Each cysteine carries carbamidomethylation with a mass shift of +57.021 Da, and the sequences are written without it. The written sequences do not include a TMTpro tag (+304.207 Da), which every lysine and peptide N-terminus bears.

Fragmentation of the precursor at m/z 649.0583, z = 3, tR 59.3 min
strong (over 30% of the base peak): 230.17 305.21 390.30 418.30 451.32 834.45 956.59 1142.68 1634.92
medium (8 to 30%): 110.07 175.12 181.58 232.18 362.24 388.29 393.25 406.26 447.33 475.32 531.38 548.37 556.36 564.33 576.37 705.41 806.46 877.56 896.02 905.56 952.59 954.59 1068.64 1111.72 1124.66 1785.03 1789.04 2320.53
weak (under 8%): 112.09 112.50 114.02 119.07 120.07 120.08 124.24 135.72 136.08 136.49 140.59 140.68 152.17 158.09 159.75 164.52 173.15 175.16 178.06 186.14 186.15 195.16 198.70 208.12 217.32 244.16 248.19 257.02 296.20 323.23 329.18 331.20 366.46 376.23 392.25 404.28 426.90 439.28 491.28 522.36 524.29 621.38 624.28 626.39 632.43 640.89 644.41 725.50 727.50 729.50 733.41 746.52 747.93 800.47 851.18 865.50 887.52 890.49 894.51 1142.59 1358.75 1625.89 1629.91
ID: GITEEPMKK, 98%
Modified residues: only the fixed ones | Chemical formula: C68[13C]21H152N14[15N]6O24S | Calculated mass: 1944.1536 Da | Intensity explained: 23% | Backbone bonds with an ion: 6 of 8 | Protein match: Apoptotic chromatin condensation inducer in the nucleus (Acin1, Q9JIX8) | Species: Mus musculus
Annotated peaks: 305.21 [tag ion]; 362.24 [b1+]; 447.33 [a2+]; 451.32 [y1+]; 475.32 [b2+]; 548.37 [a3+]; 556.36 [y4++]; 576.37 [b3+]; 705.41 [b4+]; 747.93 [b8++]; 806.46 [a5+]; 834.45 [b5+]; 1111.72 [y4+]

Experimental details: In terms of species, the sample is from Mus musculus. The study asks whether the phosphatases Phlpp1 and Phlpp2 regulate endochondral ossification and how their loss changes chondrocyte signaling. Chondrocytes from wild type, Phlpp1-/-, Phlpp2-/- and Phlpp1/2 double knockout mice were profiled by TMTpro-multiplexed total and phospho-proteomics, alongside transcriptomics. The sample: material: chondrocytes; extract: total protein (unenriched); fraction: 07. Proteins were digested with trypsin. What were the spectra measured on? Orbitrap Fusion Lumos.